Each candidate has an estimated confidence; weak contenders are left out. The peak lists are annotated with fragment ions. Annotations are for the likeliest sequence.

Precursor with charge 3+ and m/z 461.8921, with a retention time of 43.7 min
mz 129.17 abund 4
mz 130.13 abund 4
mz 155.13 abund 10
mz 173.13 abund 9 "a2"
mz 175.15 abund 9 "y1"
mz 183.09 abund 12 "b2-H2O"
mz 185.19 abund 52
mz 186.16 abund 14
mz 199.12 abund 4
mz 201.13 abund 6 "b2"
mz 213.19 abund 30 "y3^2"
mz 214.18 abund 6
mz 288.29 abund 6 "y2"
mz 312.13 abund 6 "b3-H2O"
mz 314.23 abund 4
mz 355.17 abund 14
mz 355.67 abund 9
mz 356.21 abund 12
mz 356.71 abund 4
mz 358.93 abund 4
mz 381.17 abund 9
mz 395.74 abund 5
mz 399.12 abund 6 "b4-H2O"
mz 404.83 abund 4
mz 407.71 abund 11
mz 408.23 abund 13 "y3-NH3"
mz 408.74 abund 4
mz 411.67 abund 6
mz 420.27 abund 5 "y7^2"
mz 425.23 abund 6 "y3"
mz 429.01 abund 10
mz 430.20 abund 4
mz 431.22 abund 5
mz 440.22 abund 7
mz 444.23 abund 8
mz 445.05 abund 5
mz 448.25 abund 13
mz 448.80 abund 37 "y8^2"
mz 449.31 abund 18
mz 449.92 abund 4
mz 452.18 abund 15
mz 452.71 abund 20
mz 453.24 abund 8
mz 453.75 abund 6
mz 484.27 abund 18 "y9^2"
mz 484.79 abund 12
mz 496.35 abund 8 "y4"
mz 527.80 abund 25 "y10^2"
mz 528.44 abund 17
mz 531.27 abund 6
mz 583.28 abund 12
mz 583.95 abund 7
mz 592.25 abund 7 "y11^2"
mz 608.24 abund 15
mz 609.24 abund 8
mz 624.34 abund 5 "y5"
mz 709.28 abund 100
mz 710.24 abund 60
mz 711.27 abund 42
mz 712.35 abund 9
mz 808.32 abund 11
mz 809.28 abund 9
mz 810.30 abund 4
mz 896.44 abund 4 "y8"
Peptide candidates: {"EAESAGQSQAHLR": "high, 99%"}
PTMs: none; Calculated mass: 1382.6539 Da; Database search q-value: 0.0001; Source protein: Inactive serine protease 35 (Prss35, Q8C0F9); Stretches of unproven order: E1-A2, Q7-S8

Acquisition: The specimen is from Mus musculus. The study examines how the piRNA pathway directs DNA methylation of young transposons in the male mouse germline, identifying C19ORF84 as a partner of SPOCD1 that links it to the de novo methylation machinery. Immunoprecipitation-mass spectrometry of tagged germline proteins was used to define interactors; this run is an HA-tagged DNMT3L pull-down. Enzymatic digestion was performed using trypsin. Fragment spectra were generated by HCD and measured on Orbitrap Fusion Lumos. Fragment masses are of low resolution, good to about 0.5 m/z.